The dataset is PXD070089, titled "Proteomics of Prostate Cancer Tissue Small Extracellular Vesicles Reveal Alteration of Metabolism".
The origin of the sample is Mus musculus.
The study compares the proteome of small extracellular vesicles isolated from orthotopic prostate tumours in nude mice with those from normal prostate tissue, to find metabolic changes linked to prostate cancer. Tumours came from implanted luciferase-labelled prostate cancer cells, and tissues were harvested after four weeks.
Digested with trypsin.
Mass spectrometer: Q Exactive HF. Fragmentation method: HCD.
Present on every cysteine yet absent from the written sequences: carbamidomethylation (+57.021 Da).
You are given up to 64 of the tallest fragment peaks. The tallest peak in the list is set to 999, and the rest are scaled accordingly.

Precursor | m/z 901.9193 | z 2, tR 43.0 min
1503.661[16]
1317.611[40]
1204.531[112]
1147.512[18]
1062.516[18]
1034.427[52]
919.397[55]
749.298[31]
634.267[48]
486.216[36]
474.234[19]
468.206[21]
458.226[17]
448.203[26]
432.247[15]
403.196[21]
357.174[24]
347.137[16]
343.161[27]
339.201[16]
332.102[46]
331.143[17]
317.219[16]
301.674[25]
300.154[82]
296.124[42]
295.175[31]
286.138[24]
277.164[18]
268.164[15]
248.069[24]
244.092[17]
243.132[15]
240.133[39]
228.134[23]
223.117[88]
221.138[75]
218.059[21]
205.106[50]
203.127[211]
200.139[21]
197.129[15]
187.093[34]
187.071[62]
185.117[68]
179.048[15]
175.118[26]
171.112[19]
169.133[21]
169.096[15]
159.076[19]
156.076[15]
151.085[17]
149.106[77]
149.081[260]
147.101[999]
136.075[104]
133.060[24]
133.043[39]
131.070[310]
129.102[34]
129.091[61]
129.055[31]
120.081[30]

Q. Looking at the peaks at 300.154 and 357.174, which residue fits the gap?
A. The observed gap, 57.020, agrees with the residue mass of glycine (G), 57.021.

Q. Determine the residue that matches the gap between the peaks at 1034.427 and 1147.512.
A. The step is 113.085; leucine or isoleucine (L/I) has residue mass 113.084 and matches it.

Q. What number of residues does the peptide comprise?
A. Residue count: 18.

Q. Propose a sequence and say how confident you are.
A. GELGEIGLDGLDGEEGDK (confident, 99%)

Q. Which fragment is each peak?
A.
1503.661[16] y15
1317.611[40] y13
1204.531[112] y12
1147.512[18] y11
1062.516[18] unassigned
1034.427[52] y10
919.397[55] y9
749.298[31] y7
634.267[48] y6
486.216[36] b5
474.234[19] unassigned
468.206[21] b5-H2O
458.226[17] a5
448.203[26] y4
432.247[15] unassigned
403.196[21] unassigned
357.174[24] b4
347.137[16] unassigned
343.161[27] unassigned
339.201[16] unassigned
332.102[46] unassigned
331.143[17] unassigned
317.219[16] unassigned
301.674[25] unassigned
300.154[82] b3
296.124[42] unassigned
295.175[31] unassigned
286.138[24] unassigned
277.164[18] unassigned
268.164[15] unassigned
248.069[24] unassigned
244.092[17] unassigned
243.132[15] unassigned
240.133[39] unassigned
228.134[23] unassigned
223.117[88] unassigned
221.138[75] unassigned
218.059[21] unassigned
205.106[50] unassigned
203.127[211] unassigned
200.139[21] unassigned
197.129[15] unassigned
187.093[34] unassigned
187.071[62] b2
185.117[68] unassigned
179.048[15] unassigned
175.118[26] unassigned
171.112[19] unassigned
169.133[21] unassigned
169.096[15] unassigned
159.076[19] a2
156.076[15] unassigned
151.085[17] unassigned
149.106[77] unassigned
149.081[260] unassigned
147.101[999] unassigned
136.075[104] unassigned
133.060[24] unassigned
133.043[39] unassigned
131.070[310] unassigned
129.102[34] y1-H2O
129.091[61] unassigned
129.055[31] unassigned
120.081[30] unassigned